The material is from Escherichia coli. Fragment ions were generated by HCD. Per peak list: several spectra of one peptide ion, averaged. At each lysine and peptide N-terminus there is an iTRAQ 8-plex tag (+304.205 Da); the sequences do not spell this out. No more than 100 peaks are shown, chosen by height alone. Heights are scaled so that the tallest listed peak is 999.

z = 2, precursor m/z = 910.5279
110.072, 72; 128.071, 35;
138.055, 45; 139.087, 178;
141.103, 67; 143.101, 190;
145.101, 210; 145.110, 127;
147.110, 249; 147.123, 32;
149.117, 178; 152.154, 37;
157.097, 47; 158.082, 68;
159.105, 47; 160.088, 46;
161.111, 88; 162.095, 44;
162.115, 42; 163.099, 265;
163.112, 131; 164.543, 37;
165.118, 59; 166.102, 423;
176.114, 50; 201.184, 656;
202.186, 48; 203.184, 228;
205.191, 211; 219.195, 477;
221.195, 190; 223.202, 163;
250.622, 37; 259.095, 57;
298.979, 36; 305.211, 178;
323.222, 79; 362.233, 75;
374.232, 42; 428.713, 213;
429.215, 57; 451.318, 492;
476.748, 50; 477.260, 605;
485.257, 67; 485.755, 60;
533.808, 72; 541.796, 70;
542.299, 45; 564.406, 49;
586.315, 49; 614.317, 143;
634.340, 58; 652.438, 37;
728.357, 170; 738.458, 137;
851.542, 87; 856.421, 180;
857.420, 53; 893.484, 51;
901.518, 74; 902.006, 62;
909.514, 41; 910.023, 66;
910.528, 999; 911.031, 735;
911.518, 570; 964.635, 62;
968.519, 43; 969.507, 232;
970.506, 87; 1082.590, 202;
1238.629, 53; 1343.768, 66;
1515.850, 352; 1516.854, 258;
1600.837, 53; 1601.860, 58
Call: GDHNQLISSIK, probability 99%
Molecular formula: C65[13C]14H134N22[15N]2O24; Calculated monoisotopic mass: 1819.0413 Da; Intensity explained: 50%; Protein: Hydroxyacylglutathione hydrolase GloC (gloC, P75849); Taxon: Escherichia coli; Order not shown by the fragments: none
Assigned peaks: 451.318 (y1), 564.406 (y2), 738.458 (y4), 851.542 (y5), 964.635 (y6), 1343.768 (y9), 362.233 (b1), 477.260 (b2), 614.317 (b3), 728.357 (b4), 856.421 (b5), 428.713 (b5^2), 969.507 (b6), 485.257 (b6^2), 1082.590 (b7), 541.796 (b7^2), 476.748 (b6-17^2), 1238.629 (b9-18), 586.315 (a3), 901.518 (p-18^2), 902.006 (p-17^2), 910.528 (p^2), 110.072 (immonium H), 305.211 (intact tag), 429.215 (b5^2 iso1), 485.755 (b6^2 iso1), 542.299 (b7^2 iso1), 857.420 (b5 iso1), 911.031 (p^2 iso1), 911.518 (p^2 iso2), 970.506 (b6 iso1)